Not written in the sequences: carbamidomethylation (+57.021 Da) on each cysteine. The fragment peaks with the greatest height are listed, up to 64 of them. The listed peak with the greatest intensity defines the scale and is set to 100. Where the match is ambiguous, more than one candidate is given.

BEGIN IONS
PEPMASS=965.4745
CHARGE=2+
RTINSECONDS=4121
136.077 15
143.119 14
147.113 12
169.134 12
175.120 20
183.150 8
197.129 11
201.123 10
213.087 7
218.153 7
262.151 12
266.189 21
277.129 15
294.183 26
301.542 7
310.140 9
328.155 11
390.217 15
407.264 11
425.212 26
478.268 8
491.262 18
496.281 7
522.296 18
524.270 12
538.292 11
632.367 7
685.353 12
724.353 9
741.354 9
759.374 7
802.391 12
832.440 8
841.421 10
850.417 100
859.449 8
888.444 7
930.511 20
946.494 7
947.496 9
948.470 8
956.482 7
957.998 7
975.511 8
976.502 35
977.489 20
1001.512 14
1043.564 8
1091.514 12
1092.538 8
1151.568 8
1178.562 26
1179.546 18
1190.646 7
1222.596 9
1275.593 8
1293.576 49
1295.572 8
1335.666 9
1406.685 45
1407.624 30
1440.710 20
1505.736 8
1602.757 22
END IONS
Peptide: [+27.9949]-TTPPVLDSDGSFFLYSR
Confidence: 0.85
Next best: other, probability 0.15
Elemental formula: C88H128N20O29; Precursor error: +9.8 ppm; Bond coverage: 12 of 16; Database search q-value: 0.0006; Protein match: Immunoglobulin heavy constant gamma 4 (IGHG4, P01861); Location: 273-289; Observed mass: 1928.934 Da
Annotation:
y15 2+: 850.417
y11: 1293.576
y12: 1406.685
y8: 976.502
internal PPV: 294.183
y3: 425.212
y10: 1178.562
y14: 1602.757
y1: 175.120
internal PPVLD: 522.296
immonium Y: 136.077
y2: 262.151
y9: 1091.514
internal PV-CO: 169.134
b5: 524.270
b3: 328.155
y4: 538.292
internal PPVL: 407.264
internal PV: 197.129
y15-H2O 2+: 841.421
b3-H2O: 310.140
y6: 832.440
b14: 1505.736
a5: 496.281
b2-H2O: 213.087

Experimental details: This one is from Homo sapiens. Sample details: material: kidney biopsy, formalin-fixed paraffin-embedded; clinical group: focal segmental glomerulosclerosis (children). The enzyme used for digestion was trypsin. MS instrument: Q Exactive HF | fragmentation: HCD.